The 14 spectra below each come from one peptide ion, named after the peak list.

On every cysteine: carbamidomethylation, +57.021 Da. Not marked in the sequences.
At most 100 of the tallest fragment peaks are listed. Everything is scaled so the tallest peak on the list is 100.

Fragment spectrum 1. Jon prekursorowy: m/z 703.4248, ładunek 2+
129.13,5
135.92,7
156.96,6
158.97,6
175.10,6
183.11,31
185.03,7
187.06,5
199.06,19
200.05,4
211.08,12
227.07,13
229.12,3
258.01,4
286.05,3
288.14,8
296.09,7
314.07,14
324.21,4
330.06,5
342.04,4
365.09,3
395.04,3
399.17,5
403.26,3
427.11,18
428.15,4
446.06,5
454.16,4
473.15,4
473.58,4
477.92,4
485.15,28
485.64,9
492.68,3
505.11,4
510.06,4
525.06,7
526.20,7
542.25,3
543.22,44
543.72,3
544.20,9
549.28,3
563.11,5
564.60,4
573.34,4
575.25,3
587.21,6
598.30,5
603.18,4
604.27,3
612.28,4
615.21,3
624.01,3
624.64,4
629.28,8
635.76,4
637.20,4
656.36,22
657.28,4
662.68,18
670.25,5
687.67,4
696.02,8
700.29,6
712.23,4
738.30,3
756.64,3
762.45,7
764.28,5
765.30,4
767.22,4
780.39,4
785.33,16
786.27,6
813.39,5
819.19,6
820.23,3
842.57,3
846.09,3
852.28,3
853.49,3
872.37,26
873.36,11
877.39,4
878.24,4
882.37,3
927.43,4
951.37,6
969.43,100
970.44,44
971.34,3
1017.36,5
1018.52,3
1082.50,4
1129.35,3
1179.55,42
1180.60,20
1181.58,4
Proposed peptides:
1. IIPLPSELPSIAR (prob. 99%)
Protein match: Glycosyl transferase, group 1 (Tery_1360, Q116A2)
Organism: Trichodesmium erythraeum
Identified fragments:
  969.43 y(9)
  970.44 y(9) isotope
  543.22 y(5)
  1179.55 y(11)
  485.15 y(9)²⁺
  872.37 y(8)
  656.36 y(6)
  1180.60 y(11) isotope
  199.06 a(2)
  785.33 y(7)
  227.07 b(2)
  873.36 y(8) isotope
  296.09 a(3)
  786.27 y(7) isotope
  175.10 y(1)
  324.21 b(3)
  657.28 y(6) isotope
  1082.50 y(10)

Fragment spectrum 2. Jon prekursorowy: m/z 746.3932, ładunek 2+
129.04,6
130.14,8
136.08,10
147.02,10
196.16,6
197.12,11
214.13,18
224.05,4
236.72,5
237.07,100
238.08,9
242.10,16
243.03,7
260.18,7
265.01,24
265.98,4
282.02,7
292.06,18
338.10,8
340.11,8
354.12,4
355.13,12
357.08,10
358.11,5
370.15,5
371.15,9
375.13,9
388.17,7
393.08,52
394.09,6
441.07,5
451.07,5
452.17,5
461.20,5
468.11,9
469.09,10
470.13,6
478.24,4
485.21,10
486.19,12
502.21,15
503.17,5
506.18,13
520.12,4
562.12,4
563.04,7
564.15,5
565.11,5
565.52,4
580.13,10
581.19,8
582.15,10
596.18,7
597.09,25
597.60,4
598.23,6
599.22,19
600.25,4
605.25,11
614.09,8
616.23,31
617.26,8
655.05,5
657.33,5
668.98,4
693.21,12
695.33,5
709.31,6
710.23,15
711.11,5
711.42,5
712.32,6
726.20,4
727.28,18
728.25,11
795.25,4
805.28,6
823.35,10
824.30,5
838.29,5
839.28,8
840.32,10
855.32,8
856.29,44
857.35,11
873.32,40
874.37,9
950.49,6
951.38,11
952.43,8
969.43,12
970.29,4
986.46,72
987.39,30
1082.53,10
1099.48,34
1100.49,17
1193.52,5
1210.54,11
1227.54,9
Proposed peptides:
1. TYQILQENNQIK (prob. 99%)
Protein match: Phosphate acyltransferase (plsX, Q114K1)
Organism: Trichodesmium erythraeum
Identified fragments:
  237.07 a(2)
  986.46 y(8)
  393.08 b(3)
  856.29 y(7)-NH3
  873.32 y(7)
  1099.48 y(9)
  616.23 y(5)
  987.39 y(8) isotope
  265.01 b(2)
  599.22 y(5)-NH3
  727.28 y(6)-H2O
  1100.49 y(9) isotope
  242.10 y(2)-H2O
  502.21 y(4)
  506.18 b(4)
  969.43 y(8)-NH3
  857.35 y(7)-NH3 isotope
  1210.54 y(10)-NH3
  136.08 imm Y
  147.02 y(1)
  485.21 y(4)-NH3
  1082.53 y(9)-NH3
  371.15 y(3)-NH3
  874.37 y(7) isotope
  375.13 b(3)-H2O
  1227.54 y(10)
  617.26 y(5) isotope
  855.32 y(7)-H2O
  388.17 y(3)
  260.18 y(2)
  394.09 b(3) isotope
  129.04 y(1)-H2O
  370.15 y(3)-H2O
  503.17 y(4) isotope
  970.29 y(8)-NH3 isotope
  478.24 a(4)
  600.25 y(5)-NH3 isotope

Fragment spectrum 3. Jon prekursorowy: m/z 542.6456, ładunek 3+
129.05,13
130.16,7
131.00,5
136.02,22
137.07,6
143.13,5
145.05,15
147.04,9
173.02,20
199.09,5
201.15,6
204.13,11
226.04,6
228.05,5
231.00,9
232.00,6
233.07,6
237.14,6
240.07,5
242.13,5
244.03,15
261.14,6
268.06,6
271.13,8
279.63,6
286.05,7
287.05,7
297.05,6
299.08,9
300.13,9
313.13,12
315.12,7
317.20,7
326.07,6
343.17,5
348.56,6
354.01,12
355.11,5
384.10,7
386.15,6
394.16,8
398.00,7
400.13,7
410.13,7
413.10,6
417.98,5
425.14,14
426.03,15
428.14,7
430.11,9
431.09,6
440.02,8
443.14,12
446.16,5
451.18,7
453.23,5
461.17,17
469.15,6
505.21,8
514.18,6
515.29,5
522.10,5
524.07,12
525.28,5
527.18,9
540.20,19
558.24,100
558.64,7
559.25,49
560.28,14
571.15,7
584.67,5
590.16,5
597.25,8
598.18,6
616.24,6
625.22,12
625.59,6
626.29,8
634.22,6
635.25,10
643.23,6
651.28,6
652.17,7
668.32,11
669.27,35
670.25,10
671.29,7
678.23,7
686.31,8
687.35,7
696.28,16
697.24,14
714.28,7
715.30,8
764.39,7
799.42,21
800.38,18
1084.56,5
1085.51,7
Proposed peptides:
1. TAAAAGVTAIIQPGGSLK (prob. 99%)
Protein match: Bifunctional purine biosynthesis protein PurH (purH, Q116T4)
Organism: Trichodesmium erythraeum
Identified fragments:
  558.24 y(6)
  669.27 y(7)-NH3
  799.42 y(8)
  173.02 b(2)
  540.20 y(6)-H2O
  461.17 y(5)
  696.28 b(9)-H2O
  145.05 a(2)
  244.03 b(3)
  425.14 b(6)-H2O
  129.05 y(1)-H2O
  625.22 b(8)-H2O
  443.14 b(6)
  668.32 y(7)-H2O
  670.25 y(7)-NH3 isotope
  147.04 y(1)
  231.00 y(5)²⁺
  686.31 y(7)
  714.28 b(9)
  315.12 b(4)
  643.23 b(8)
  226.04 b(3)-H2O
  297.05 b(4)-H2O
  242.13 y(2)-H2O
  1084.56 y(11)

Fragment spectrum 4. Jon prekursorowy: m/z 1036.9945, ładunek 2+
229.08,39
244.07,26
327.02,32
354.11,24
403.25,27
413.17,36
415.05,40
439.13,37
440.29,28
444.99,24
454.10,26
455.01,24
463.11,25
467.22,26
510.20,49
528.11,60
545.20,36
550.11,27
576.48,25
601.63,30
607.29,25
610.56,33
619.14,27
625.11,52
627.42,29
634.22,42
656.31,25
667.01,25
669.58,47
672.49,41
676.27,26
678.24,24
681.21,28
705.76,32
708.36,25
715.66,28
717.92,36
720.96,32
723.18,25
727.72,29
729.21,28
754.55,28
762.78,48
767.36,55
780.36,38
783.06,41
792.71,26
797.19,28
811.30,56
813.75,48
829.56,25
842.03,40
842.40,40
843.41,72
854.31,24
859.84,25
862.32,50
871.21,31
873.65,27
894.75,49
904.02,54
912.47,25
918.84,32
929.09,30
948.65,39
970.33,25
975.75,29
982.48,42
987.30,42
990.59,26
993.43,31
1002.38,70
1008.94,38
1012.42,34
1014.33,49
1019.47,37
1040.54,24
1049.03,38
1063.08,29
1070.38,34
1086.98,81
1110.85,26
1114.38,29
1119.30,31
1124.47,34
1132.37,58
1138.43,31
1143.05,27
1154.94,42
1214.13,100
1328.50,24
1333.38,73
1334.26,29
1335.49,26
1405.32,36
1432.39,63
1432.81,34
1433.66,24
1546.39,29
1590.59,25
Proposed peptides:
1. ADIDLLVSEDCPEAEQIR (prob. 90%)
Protein match: Uncharacterized protein (Tery_4102, Q10XB4)
Organism: Trichodesmium erythraeum
Identified fragments:
  1333.38 y(11)
  1002.38 y(8)
  1432.39 y(12)
  528.11 b(5)
  510.20 b(5)-H2O
  415.05 b(4)
  842.40 y(7)
  545.20 y(4)
  1334.26 y(11) isotope
  1328.50 b(12)

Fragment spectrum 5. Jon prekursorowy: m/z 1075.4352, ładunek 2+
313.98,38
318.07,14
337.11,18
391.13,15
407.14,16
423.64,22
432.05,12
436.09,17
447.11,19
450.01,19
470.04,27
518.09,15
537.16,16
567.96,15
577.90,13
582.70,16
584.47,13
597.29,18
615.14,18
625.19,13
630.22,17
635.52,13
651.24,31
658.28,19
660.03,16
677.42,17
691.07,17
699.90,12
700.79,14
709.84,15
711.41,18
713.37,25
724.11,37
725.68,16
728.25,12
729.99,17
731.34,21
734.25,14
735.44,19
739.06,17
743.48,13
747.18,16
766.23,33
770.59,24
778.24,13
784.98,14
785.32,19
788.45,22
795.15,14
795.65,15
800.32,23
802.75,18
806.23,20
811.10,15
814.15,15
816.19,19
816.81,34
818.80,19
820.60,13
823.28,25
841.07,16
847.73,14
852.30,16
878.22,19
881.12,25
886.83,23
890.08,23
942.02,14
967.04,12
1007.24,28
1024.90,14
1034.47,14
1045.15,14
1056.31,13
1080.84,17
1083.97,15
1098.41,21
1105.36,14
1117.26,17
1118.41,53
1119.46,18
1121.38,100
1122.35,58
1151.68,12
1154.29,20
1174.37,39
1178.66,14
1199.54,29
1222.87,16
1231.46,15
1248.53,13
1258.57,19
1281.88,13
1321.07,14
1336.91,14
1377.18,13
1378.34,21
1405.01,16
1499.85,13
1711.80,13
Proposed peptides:
1. LAEM(ox)CCFTPEEDGSFNAR (prob. 90%)
Protein match: Ferritin and Dps (dps, Q5GMY2)
Organism: Trichodesmium erythraeum
Identified fragments:
  1121.38 y(10)
  1122.35 y(10) isotope
  313.98 b(3)
  766.23 y(7)
  651.24 y(6)
  878.22 y(8)-NH3

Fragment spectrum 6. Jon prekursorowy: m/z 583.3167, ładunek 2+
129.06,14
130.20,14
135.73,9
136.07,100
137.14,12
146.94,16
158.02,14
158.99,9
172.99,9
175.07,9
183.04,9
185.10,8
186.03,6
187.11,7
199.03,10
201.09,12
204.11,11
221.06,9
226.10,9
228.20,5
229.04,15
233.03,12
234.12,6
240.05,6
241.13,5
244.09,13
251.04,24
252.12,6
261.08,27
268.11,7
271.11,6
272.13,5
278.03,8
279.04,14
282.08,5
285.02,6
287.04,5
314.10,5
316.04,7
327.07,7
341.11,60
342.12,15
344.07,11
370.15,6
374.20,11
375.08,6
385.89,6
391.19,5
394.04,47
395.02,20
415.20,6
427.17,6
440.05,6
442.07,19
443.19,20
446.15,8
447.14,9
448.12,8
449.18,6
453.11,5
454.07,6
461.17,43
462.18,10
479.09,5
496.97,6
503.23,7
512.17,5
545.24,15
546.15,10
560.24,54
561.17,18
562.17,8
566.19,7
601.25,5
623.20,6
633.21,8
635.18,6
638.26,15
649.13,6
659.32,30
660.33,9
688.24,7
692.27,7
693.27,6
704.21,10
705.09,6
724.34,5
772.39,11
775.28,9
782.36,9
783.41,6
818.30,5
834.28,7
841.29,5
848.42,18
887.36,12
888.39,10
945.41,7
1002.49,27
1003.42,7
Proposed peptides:
1. YGYNLLTPPK (prob. 99%)
Protein match: Calcium-translocating P-type ATPase, PMCA-type (Tery_4809, Q10VG7)
Organism: Trichodesmium erythraeum
Identified fragments:
  341.11 y(3)
  1002.49 y(9)
  442.07 y(4)
  146.94 y(1)
  129.06 y(1)-H2O
  244.09 y(2)
  221.06 b(2)
  226.10 y(2)-H2O
  782.36 y(7)
  945.41 y(8)
  1003.42 y(9) isotope
  724.34 b(6)

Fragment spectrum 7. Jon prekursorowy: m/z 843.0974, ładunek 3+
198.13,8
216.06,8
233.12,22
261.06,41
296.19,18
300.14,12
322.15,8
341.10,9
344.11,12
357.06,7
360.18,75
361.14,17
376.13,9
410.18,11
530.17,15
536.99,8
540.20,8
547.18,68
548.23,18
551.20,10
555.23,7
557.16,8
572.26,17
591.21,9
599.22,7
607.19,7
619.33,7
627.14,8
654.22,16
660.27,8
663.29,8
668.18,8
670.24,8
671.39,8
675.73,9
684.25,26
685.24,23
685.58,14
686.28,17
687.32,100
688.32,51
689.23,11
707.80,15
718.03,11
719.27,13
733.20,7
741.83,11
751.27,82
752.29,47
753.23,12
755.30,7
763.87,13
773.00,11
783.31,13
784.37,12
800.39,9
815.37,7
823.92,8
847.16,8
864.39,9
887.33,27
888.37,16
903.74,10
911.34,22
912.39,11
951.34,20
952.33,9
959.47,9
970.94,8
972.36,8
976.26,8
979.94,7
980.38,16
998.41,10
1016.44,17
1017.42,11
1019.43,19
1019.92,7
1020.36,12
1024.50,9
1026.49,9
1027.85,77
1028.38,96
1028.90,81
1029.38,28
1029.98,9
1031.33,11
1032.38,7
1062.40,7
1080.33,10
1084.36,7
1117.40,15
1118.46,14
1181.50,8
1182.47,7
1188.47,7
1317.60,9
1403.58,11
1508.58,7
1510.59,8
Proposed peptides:
1. M(ox)LVLPPSQNQSEYIQVHPQFR (prob. 99%)
Identified fragments:
  1028.38 y(17)²⁺
  360.18 b(3)
  547.18 y(4)
  261.06 b(2)
  887.33 y(14)²⁺
  684.25 y(5)
  233.12 a(2)
  911.34 y(7)
  548.23 y(4) isotope
  361.14 b(3) isotope
  530.17 y(4)-NH3
  783.31 y(6)
  912.39 y(7) isotope
  1403.58 y(11)
  1024.50 y(8)
  864.39 b(8)-H2O
  322.15 y(2)
  1084.36 y(18)²⁺
  979.94 y(16)²⁺

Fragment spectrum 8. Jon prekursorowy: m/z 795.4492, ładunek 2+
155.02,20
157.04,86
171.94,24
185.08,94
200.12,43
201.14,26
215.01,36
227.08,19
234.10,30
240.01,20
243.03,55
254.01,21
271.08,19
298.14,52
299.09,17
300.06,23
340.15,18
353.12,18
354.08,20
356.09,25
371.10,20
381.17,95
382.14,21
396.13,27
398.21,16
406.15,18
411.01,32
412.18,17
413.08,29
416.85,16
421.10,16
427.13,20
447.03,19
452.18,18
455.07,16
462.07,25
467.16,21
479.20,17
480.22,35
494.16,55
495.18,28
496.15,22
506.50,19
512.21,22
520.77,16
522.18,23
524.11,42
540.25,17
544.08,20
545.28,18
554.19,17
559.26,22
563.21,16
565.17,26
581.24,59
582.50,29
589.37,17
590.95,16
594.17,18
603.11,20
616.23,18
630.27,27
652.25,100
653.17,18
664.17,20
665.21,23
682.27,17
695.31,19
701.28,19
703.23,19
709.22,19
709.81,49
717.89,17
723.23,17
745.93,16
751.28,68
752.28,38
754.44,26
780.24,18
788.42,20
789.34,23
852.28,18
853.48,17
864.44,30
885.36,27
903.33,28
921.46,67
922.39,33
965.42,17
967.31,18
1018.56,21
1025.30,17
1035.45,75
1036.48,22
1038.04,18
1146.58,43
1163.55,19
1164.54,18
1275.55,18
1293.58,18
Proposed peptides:
1. ALLEQNGLVASLFSK (prob. 99%)
Protein match: Chaperone protein ClpB (clpB, Q118T1)
Organism: Trichodesmium erythraeum
Identified fragments:
  652.25 y(6)
  381.17 y(3)
  185.08 b(2)
  157.04 a(2)
  1035.45 y(10)
  751.28 y(7)
  921.46 y(9)
  581.24 y(5)
  494.16 y(4)
  298.14 b(3)
  1146.58 y(11)-NH3
  752.28 y(7) isotope
  922.39 y(9) isotope
  234.10 y(2)
  864.44 y(8)
  582.50 y(11)²⁺
  1036.48 y(10) isotope
  382.14 y(3) isotope
  427.13 b(4)
  1163.55 y(11)
  1275.55 y(12)-NH3
  653.17 y(6) isotope
  1164.54 y(11) isotope
  563.21 y(5)-H2O

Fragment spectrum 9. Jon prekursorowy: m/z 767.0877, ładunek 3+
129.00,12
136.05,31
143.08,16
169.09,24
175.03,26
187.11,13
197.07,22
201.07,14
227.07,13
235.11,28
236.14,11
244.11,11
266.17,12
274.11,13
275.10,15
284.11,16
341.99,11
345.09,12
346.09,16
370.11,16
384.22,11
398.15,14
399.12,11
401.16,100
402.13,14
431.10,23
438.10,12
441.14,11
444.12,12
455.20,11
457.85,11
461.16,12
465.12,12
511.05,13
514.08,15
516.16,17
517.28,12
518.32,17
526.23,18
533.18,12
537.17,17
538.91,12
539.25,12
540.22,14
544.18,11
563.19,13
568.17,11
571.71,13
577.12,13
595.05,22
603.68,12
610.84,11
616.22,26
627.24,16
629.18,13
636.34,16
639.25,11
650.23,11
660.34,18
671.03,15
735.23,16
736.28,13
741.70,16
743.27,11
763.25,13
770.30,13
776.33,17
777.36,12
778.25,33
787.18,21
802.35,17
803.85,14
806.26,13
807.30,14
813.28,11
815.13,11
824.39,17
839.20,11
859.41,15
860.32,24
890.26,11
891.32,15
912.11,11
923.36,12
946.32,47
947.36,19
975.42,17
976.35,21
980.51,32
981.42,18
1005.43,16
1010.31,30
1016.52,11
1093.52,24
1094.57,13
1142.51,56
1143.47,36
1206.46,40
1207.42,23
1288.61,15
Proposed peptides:
1. KVVAQLQGVGIPVSM(ox)FIDPER (prob. 99%)
Protein match: Pyridoxine 5'-phosphate synthase (pdxJ, Q10X41)
Organism: Trichodesmium erythraeum
Identified fragments:
  401.16 y(3)
  1206.46 y(10)
  980.51 b(10)
  1010.31 y(8)
  175.03 y(1)
  1093.52 b(11)
  1207.42 y(10) isotope
  981.42 b(10) isotope
  660.34 y(11)²⁺
  526.23 b(5)
  824.39 b(8)
  516.16 y(4)
  776.33 y(6)
  402.13 y(3) isotope
  398.15 b(4)
  1094.57 b(11) isotope
  629.18 y(5)
  603.68 y(10)²⁺
  923.36 y(7)
  639.25 b(6)

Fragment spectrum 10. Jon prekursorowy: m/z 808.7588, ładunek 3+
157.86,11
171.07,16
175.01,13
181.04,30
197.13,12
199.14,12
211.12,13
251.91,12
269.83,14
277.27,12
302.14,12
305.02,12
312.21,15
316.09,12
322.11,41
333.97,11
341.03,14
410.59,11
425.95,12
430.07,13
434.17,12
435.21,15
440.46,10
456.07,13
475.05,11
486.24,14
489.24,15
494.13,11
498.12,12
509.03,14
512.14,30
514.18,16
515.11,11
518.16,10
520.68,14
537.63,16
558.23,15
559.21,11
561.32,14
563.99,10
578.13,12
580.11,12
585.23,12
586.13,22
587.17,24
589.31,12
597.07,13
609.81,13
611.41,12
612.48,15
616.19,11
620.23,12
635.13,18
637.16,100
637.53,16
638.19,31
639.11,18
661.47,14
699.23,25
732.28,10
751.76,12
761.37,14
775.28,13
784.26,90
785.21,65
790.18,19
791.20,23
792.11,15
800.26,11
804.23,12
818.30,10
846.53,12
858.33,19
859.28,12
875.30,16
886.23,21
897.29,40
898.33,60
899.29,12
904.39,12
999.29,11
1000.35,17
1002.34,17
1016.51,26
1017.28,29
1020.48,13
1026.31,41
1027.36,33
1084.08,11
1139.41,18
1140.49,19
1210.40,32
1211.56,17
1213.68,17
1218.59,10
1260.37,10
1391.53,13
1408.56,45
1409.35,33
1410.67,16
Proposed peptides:
1. LGFPVFNQIPTALEIFGEEFR (prob. 99%)
Protein match: Dihydropteroate synthase (Tery_0697, Q118E2)
Organism: Trichodesmium erythraeum
Identified fragments:
  637.16 y(5)
  784.26 y(6)
  1408.56 y(12)
  1026.31 y(8)
  322.11 y(2)
  897.29 y(7)
  1027.36 y(8) isotope
  1210.40 y(10)
  1016.51 b(9)
  1139.41 y(9)
  1211.56 y(10) isotope
  171.07 b(2)
  514.18 b(5)
  875.30 a(8)
  761.37 y(13)²⁺
  175.01 y(1)
  775.28 b(7)
  580.11 y(4)
  305.02 y(2)-NH3

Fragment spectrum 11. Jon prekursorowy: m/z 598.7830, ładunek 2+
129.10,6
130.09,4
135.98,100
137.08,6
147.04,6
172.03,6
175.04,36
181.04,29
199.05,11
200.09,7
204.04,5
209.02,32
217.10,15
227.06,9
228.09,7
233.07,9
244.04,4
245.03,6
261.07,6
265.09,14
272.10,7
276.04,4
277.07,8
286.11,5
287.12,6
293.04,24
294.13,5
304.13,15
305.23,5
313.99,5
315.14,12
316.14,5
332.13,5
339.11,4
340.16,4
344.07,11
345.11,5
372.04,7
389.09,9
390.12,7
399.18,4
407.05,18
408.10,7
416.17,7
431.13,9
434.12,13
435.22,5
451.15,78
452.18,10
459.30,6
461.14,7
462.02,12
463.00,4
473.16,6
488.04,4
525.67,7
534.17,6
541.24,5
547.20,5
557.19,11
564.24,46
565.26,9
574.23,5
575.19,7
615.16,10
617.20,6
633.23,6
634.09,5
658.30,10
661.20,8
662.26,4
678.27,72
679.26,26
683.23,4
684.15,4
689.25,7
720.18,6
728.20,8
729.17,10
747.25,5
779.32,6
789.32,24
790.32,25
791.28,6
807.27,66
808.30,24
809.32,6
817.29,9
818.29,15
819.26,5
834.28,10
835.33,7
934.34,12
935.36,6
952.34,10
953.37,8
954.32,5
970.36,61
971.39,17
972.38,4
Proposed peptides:
1. EPYENIFER (prob. 99%)
Protein match: Chromosome segregation ATPase-like protein (Tery_1496, Q115P1)
Organism: Trichodesmium erythraeum
Identified fragments:
  135.98 imm Y
  451.15 y(3)
  678.27 y(5)
  807.27 y(6)
  970.36 y(7)
  564.24 y(4)
  175.04 y(1)
  209.02 b(2)-H2O
  679.26 y(5) isotope
  790.32 y(6)-NH3
  789.32 y(6)-H2O
  808.30 y(6) isotope
  971.39 y(7) isotope
  304.13 y(2)
  434.12 y(3)-NH3
  199.05 a(2)
  452.18 y(3) isotope
  615.16 b(5)-H2O
  952.34 y(7)-H2O
  729.17 b(6)-NH3
  565.26 y(4) isotope
  227.06 b(2)
  728.20 b(6)-H2O
  390.12 b(3)
  372.04 b(3)-H2O
  633.23 b(5)
  791.28 y(6)-NH3 isotope
  287.12 y(2)-NH3
  435.22 y(3)-NH3 isotope
  286.11 y(2)-H2O
  547.20 y(4)-NH3

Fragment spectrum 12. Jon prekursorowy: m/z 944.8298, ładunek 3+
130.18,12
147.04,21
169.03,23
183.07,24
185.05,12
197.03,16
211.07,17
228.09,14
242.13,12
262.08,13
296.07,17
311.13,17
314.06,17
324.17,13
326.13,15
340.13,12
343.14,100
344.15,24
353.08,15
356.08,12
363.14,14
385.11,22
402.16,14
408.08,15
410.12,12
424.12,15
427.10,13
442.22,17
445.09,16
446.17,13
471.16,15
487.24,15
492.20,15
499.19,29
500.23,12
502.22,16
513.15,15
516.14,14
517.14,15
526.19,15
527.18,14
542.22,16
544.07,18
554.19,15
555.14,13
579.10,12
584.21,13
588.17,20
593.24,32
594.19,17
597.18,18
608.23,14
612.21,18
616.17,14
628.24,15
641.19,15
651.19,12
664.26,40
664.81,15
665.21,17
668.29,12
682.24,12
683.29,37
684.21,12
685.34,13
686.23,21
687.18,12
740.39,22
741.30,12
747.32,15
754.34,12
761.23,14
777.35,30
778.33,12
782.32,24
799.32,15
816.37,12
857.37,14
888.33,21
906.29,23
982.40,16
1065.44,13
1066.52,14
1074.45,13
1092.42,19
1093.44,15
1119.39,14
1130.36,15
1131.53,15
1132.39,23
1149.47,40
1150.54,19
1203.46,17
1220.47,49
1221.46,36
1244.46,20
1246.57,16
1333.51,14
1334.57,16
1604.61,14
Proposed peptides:
1. FYPILTEEVPSEAQVM(ox)EILQGVPVK (prob. 99%)
Protein match: DUF3181 family protein (Tery_2716, Q111C0)
Organism: Trichodesmium erythraeum
Identified fragments:
  343.14 y(3)
  499.19 y(5)
  740.39 y(7)
  147.04 y(1)
  1092.42 b(9)
  311.13 b(2)
  442.22 y(4)
  1093.44 b(9) isotope
  408.08 b(3)
  326.13 y(3)-NH3
  1604.61 b(14)
  228.09 y(2)-H2O
  1074.45 b(9)-H2O
  741.30 y(7) isotope
  500.23 y(5) isotope

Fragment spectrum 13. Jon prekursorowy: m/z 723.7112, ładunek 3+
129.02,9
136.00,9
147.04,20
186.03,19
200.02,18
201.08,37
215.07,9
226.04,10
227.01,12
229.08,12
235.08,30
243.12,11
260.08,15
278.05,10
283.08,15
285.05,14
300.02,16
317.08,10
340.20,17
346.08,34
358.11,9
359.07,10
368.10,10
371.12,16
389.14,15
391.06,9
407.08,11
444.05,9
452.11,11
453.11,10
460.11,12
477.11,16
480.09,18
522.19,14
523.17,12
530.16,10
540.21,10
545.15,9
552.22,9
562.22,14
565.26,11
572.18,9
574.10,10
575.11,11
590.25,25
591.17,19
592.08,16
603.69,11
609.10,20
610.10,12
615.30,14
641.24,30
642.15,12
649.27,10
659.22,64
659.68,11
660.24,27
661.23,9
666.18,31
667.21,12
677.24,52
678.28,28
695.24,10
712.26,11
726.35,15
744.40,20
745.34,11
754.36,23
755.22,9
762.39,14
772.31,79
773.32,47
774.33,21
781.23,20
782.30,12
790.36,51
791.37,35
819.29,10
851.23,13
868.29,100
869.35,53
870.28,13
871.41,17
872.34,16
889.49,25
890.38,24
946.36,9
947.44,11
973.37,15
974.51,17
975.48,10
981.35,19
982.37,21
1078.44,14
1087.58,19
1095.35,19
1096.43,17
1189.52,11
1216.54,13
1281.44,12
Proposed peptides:
1. HPELLSIVGQNISDNYEIK (prob. 99%)
Protein match: Succinyl-CoA synthetase (ADP-forming) beta subunit (Tery_2750, Q110Z1)
Organism: Trichodesmium erythraeum
Identified fragments:
  868.29 y(7)
  772.31 b(7)-H2O
  659.22 b(6)-H2O
  869.35 y(7) isotope
  677.24 b(6)
  790.36 b(7) or y(14)²⁺
  773.32 b(7)-H2O isotope
  346.08 b(3)-H2O
  666.18 y(5)
  235.08 b(2)
  641.24 y(11)²⁺
  678.28 b(6) isotope
  590.25 b(5)
  889.49 b(8)
  781.23 y(6)
  147.04 y(1)
  981.35 y(8)
  871.41 b(8)-H2O
  371.12 y(3)-H2O
  477.11 b(4)
  389.14 y(3)
  260.08 y(2)
  562.22 a(5)
  762.39 a(7)
  782.30 y(6) isotope
  667.21 y(5) isotope
  243.12 y(2)-NH3
  649.27 y(5)-NH3 or a(6)
  129.02 y(1)-H2O
  946.36 b(17)-H2O²⁺ or b(9)
  136.00 imm Y
  552.22 y(4)

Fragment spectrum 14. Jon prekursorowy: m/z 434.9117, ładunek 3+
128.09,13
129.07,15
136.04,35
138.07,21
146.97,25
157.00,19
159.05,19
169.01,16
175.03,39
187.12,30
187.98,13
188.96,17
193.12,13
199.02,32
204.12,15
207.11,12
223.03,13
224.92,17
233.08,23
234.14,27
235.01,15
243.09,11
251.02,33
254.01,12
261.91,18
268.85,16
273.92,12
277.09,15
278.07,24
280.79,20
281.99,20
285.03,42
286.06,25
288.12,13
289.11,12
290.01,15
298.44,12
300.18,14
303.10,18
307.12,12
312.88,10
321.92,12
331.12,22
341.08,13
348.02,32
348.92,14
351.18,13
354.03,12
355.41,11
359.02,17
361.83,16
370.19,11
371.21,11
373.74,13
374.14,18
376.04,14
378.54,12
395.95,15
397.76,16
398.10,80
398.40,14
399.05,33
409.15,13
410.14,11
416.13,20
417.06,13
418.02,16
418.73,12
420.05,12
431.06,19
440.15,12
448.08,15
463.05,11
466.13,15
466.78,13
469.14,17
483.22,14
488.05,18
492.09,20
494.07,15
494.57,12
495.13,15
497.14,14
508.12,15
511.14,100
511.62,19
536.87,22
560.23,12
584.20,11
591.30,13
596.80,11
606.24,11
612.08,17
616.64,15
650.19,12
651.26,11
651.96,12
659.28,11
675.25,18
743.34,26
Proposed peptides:
1. IFHLPAIYNSK (prob. 90%)
Protein match: Glutaredoxin (Tery_0356, Q119J9)
Organism: Trichodesmium erythraeum
Identified fragments:
  511.14 y(4) or b(4)
  398.10 b(3)
  136.04 imm Y
  348.02 y(3)
  234.14 y(2)
  146.97 y(1)

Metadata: Sampled organism(s): Trichodesmium erythraeum IMS101. Enzyme used for proteolysis: trypsin. The experiment used Orbitrap Fusion as its mass spectrometer. Fragment masses are of low resolution, good to about 0.5 m/z.